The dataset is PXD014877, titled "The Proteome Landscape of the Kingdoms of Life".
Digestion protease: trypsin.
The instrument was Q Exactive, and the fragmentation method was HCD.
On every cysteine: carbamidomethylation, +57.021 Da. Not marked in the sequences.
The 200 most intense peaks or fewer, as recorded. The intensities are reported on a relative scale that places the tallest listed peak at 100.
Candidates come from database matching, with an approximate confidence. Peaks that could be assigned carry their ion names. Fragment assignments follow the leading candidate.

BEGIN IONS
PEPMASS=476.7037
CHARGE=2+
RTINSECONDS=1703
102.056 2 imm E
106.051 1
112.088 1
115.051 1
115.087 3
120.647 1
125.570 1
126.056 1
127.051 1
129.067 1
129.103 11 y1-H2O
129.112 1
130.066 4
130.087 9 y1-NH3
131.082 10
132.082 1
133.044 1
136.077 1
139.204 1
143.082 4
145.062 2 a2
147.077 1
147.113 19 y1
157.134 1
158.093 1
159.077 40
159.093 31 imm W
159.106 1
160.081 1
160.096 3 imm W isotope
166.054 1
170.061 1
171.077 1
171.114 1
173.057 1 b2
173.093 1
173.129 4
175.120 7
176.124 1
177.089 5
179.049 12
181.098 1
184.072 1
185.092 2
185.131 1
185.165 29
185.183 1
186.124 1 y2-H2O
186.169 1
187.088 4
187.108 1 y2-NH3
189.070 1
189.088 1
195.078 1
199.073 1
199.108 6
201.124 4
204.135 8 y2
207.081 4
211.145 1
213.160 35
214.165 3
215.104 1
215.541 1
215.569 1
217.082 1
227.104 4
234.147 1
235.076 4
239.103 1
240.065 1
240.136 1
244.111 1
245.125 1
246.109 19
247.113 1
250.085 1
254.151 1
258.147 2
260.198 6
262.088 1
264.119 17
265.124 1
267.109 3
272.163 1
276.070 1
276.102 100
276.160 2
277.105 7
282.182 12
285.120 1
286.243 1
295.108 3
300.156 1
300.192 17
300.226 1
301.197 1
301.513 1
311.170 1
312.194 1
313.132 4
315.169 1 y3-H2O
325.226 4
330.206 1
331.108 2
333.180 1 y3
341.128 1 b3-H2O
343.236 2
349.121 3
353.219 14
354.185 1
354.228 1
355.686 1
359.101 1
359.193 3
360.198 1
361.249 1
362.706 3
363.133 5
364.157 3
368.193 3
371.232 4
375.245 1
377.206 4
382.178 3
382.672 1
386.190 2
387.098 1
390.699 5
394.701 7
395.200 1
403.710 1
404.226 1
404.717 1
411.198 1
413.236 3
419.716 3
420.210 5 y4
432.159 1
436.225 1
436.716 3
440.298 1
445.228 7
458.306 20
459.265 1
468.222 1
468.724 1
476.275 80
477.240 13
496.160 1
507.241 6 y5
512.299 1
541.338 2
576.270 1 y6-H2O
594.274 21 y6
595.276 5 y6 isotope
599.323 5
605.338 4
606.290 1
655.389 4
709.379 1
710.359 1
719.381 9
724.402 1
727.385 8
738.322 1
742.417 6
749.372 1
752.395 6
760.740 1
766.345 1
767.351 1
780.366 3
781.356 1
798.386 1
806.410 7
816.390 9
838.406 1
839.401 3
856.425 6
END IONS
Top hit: DGWSSSEGK, 0.90
Modified residues: none
Molecular formula: C39H57N11O17
Calculated monoisotopic mass: 951.3934 Da
Intensity explained: 15%
Backbone bonds with an ion: 7 of 8
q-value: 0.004
From protein: Nuclear pore complex protein Nup133 (NUP133, A0A8V0Y4X5)
Protein positions: 1106-1114
Measured neutral mass: 951.393 Da
Order taken from the database: D1-G2